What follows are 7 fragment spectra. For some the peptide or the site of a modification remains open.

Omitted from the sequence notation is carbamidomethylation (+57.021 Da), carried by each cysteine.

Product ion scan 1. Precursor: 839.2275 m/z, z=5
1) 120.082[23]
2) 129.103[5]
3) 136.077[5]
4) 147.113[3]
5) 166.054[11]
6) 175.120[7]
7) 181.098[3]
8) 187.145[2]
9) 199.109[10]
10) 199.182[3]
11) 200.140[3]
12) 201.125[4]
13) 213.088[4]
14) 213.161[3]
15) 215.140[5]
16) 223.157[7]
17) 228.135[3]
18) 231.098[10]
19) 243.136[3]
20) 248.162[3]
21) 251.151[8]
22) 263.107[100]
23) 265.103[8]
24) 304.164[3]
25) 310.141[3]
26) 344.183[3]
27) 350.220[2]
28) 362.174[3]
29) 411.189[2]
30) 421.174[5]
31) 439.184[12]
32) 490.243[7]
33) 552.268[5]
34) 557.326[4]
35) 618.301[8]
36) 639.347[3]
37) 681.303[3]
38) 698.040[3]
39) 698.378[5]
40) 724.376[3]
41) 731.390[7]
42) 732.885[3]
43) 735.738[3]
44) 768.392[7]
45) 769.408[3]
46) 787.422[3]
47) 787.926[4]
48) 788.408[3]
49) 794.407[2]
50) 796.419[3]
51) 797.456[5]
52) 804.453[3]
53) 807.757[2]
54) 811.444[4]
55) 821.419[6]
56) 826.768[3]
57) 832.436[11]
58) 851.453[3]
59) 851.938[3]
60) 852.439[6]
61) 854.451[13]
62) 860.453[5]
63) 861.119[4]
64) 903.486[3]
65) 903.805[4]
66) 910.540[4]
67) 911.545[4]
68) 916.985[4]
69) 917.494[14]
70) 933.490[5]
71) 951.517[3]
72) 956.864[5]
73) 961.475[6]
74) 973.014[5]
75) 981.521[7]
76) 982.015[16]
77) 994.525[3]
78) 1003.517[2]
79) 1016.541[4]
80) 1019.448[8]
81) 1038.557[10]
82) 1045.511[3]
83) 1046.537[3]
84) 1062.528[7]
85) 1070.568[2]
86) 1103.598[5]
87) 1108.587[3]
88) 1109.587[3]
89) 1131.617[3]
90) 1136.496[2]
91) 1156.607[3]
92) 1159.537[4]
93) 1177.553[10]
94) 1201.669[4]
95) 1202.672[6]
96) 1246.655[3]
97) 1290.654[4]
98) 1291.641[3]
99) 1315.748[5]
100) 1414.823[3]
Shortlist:
- HIVIFGGEIAMDPRAHVGPGQ(deam)LIDGTFALDTETLQWER with an M+1 precursor (moderate, 65%)
- HIVIFGGEIAMDPRAHVGPGQLIDGTFALDTETLQWER with an M+2 precursor (very low, 20%)
Either deamidation, or the instrument picked a heavier isotope.
Fragment matches, taking the likeliest candidate: 120.082: immonium F, 175.120: y1+, 223.157: a2+, 251.151: b2+, 304.164: y2+, 344.183: int. ETL, 350.220: b3+, 421.174: int. DGTF, 490.243: y3+, 618.301: y4+, 731.390: y5+, 832.436: y6+, 961.475: y7+, 1045.511: y8-NH3+, 1062.528: y8+, 1159.537: y9-H2O+, 1177.553: y9+

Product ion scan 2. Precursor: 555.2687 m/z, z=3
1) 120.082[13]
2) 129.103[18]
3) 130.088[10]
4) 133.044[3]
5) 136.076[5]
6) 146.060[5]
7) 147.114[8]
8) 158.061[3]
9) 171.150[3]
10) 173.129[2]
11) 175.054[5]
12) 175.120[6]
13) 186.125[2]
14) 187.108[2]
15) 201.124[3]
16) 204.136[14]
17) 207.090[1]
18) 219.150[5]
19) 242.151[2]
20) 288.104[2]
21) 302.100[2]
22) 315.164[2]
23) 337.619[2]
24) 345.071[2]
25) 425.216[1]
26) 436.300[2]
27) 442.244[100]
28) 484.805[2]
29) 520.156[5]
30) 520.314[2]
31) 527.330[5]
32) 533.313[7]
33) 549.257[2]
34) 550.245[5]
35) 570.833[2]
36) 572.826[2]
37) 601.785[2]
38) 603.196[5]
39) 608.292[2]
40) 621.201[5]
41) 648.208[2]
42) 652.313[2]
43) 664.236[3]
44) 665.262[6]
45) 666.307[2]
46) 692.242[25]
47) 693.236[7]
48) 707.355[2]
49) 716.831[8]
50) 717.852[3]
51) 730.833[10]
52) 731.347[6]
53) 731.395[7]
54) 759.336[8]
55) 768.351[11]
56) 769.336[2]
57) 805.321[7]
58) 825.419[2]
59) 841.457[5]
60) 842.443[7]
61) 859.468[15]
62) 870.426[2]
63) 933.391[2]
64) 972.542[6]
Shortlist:
- M(ox)TCE(-h2o)TAIQLREEGK (low, 45%)
- M(ox)T(-h2o)CETAIQLREEGK (low, 40%)
The doubt is over which residue is modified.
Fragment matches, taking the likeliest candidate: 129.103: y1-H2O+, 130.088: y1-NH3+, 133.044: immonium C(cam), 147.114: y1+, 186.125: y2-H2O+, 187.108: y2-NH3+, 204.136: y2+, 315.164: y3-H2O+, 520.156: b4+, 549.257: parent-H2O+++, 572.826: y10++, 601.785: b10++, 603.196: b5-H2O+, 621.201: b5+, 666.307: b11++, 692.242: b6+, 730.833: b12++, 731.395: y6+, 759.336: b13++, 805.321: b7+, 841.457: y7-H2O+, 842.443: y7-NH3+, 859.468: y7+, 933.391: b8+, 972.542: y8+

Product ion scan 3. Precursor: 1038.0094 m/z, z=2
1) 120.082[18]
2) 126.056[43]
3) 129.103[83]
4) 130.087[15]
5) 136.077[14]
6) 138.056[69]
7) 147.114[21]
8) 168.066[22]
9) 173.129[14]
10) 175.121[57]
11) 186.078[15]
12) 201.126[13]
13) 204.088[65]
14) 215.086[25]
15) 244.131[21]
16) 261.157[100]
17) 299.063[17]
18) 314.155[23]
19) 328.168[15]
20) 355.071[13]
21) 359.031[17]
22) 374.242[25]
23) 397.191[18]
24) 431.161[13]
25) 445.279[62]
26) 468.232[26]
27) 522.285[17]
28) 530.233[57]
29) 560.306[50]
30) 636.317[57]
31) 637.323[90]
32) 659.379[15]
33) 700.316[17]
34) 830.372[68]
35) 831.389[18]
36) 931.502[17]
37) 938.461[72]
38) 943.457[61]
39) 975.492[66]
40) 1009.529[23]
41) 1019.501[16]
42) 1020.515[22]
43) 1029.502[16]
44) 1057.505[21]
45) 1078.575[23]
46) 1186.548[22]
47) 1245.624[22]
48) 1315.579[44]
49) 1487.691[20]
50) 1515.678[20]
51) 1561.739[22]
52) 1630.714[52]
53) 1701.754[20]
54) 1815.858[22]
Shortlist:
- M(ox)IVT(-h2o)ASNDLNEETVDALNK (moderate, 75%)
- M(ox)IVTASND(-h2o)LNEETVDALNK (very low, 5%)
The doubt is over which residue is modified.
Fragment matches, taking the likeliest candidate: 129.103: y1-H2O+, 130.087: y1-NH3+, 147.114: y1+, 244.131: y2-NH3+, 261.157: y2+, 374.242: y3+, 445.279: y4+, 560.306: y5+, 659.379: y6+, 830.372: b8+, 943.457: b9+, 1029.502: parent-NH3++, 1057.505: b10+, 1186.548: b11+, 1245.624: y11+, 1315.579: b12+, 1561.739: y14+, 1630.714: b15+, 1701.754: b16+

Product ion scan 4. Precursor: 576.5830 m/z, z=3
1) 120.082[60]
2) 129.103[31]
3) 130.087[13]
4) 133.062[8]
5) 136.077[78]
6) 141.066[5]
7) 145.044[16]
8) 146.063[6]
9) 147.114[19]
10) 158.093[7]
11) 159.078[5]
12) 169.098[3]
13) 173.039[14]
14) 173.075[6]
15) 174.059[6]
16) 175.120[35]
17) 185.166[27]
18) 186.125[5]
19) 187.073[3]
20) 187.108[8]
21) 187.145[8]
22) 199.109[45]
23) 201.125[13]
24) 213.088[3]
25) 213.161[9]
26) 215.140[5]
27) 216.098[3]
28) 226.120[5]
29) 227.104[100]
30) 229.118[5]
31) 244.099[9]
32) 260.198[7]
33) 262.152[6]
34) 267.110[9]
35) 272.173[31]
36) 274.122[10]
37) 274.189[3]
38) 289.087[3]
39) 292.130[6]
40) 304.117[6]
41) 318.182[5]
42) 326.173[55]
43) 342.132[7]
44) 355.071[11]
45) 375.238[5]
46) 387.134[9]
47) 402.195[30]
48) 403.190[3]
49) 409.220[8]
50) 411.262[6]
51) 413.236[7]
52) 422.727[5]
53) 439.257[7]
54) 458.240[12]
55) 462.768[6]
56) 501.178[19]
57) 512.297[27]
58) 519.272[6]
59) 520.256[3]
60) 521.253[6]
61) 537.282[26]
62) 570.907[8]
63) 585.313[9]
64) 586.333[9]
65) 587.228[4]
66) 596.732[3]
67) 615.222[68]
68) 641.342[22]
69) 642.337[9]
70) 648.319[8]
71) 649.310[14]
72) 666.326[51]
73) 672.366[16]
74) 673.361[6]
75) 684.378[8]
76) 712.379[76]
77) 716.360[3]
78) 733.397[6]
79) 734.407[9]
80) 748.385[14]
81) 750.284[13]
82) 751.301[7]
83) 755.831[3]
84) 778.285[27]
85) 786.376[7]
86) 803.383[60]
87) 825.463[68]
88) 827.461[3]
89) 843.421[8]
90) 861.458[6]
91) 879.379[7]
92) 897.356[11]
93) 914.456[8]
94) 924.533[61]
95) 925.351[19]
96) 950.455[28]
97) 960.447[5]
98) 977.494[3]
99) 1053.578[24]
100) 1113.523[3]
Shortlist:
- M(ox)AAD(-h2o)NNYFHEQFSR (high, 85%)
Calculated monoisotopic mass: 1726.7158 Da
Bond coverage: 10 of 13
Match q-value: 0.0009
Fragment matches: 120.082: immonium F, 136.077: immonium Y, 158.093: y1-NH3+, 175.120: y1+, 226.120: b3-CH4SO+, 262.152: y2+, 387.134: b4+, 402.195: y6++, 409.220: y3+, 501.178: b5+, 519.272: y4-H2O+, 520.256: y4-NH3+, 537.282: y4+, 570.907: parent-NH3+++, 587.228: b10-H2O++, 615.222: b6+, 648.319: y5-H2O+, 666.326: y5+, 778.285: b7+, 803.383: y6+, 897.356: a8+, 925.351: b8+, 950.455: y7+, 1113.523: y8+

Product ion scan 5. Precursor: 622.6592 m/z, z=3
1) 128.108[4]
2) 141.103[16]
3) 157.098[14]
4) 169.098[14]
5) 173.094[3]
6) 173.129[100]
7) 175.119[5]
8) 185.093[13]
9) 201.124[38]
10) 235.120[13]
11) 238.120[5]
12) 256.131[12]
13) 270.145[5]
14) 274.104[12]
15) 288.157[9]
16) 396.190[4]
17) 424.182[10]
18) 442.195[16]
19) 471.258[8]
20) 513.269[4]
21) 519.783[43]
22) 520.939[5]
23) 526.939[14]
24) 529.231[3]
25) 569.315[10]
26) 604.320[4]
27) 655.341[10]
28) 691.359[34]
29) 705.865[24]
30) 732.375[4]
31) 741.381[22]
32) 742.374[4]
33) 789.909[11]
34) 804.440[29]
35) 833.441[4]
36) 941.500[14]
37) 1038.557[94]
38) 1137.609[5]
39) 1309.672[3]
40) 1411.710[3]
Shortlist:
- SISPATGDVPHLSCLGVR (very high, 99%)
Calculated monoisotopic mass: 1864.9465 Da
Bond coverage: 12 of 17
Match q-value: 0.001
Specificity: one end was not made by the enzyme
Fragment matches: 141.103: int. PA-CO, 157.098: int. GV, 169.098: int. PA, 173.094: int. AT, 173.129: a2+, 175.119: y1+, 185.093: int. SP, 201.124: b2+, 235.120: int. PH, 238.120: int. SPA-H2O, 256.131: int. SPA, 270.145: b3-H2O+, 274.104: int. TGD, 288.157: b3+, 442.195: int. PATGD, 471.258: y8++, 519.783: y9++, 526.939: y15+++, 569.315: y10++, 604.320: y5+, 655.341: y12++, 691.359: y6+, 705.865: y13++, 732.375: y14-H2O++, 741.381: y14++, 789.909: y15++, 804.440: y7+, 941.500: y8+, 1038.557: y9+, 1137.609: y10+, 1309.672: y12+

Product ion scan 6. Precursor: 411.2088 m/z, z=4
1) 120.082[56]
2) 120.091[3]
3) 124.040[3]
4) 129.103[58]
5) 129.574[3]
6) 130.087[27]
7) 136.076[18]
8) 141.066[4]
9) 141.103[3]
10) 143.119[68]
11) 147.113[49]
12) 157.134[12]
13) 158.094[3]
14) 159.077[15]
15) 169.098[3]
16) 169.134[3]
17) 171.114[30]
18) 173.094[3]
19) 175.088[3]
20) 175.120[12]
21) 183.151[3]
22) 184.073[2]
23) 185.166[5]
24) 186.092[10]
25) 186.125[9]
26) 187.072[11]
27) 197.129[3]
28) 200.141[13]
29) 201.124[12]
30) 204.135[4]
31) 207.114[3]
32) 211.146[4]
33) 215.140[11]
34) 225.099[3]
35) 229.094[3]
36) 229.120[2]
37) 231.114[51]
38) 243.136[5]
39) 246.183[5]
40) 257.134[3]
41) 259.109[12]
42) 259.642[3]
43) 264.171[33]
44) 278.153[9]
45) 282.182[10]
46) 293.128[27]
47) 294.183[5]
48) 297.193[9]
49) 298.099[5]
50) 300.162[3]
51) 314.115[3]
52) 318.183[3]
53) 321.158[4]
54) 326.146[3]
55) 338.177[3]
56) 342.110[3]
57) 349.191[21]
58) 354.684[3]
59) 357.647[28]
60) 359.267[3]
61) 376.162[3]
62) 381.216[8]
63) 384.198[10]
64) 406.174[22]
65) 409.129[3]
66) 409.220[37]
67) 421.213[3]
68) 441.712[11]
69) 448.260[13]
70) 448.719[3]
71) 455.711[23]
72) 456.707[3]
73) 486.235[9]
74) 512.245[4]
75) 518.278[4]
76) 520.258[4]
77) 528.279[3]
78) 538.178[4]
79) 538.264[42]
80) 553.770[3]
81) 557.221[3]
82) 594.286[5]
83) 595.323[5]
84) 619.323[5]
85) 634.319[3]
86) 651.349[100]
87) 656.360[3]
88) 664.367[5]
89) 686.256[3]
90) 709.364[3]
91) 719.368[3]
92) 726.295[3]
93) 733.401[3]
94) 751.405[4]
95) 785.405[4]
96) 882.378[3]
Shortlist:
- M(ox)RPSD(-h2o)EPVLTHSFK (low, 50%)
- M(ox)RPS(-h2o)DEPVLTHSFK (very low, 35%)
- M(ox)RPSDE(-h2o)PVLTHSFK (very low, 5%)
The doubt is over which residue is modified.
Fragment matches, taking the likeliest candidate: 120.082: immonium F, 129.103: y1-H2O+, 130.087: y1-NH3+, 147.113: y1+, 207.114: y5+++, 259.642: y4++, 293.128: b5++, 294.183: y2+, 326.146: int. THS, 357.647: b6++, 381.216: y3+, 406.174: b7++, 421.213: b11+++, 455.711: b8++, 512.245: b9++, 518.278: y4+, 553.770: b10-H2O++, 619.323: y5+

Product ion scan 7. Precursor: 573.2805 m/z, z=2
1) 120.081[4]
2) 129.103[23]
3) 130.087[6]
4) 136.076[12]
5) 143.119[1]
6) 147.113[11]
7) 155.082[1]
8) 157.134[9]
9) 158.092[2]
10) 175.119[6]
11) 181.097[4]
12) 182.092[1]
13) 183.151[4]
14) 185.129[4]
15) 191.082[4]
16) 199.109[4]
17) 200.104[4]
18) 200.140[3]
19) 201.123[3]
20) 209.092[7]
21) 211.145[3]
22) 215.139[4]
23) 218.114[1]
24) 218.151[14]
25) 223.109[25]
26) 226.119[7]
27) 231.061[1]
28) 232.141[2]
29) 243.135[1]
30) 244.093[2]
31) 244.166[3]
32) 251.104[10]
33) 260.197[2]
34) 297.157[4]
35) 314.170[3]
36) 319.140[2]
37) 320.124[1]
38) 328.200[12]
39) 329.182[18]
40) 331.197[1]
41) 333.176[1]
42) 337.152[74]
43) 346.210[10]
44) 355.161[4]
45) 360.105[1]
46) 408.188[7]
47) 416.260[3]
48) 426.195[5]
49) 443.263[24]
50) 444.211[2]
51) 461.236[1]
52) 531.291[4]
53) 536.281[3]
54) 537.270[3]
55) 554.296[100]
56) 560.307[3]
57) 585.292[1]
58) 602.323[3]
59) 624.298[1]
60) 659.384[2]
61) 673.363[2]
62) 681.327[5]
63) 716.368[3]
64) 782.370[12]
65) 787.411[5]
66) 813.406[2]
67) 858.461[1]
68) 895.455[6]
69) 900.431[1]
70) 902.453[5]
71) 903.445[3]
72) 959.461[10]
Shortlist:
- SYITGYQAS(fo)K (moderate, 70%)
Fragment matches: 129.103: y1-H2O+, 130.087: y1-NH3+, 136.076: immonium Y, 147.113: y1+, 223.109: a2+, 251.104: b2+, 333.176: y3+, 444.211: y4-NH3+, 461.236: y4+, 624.298: y5+, 681.327: y6+, 782.370: y7+, 895.455: y8+

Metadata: Organism(s): Arabidopsis thaliana. Soluble protein extracts from 6-day-old seedlings grown on plates with or without the plastid translation inhibitor lincomycin were analysed by DDA proteomics to find chloroplast transit peptide fragments. Wild type and gun1 mutants were compared; the runs here are wild type (Col-0) only. Protease: trypsin. The instrument used was Q Exactive.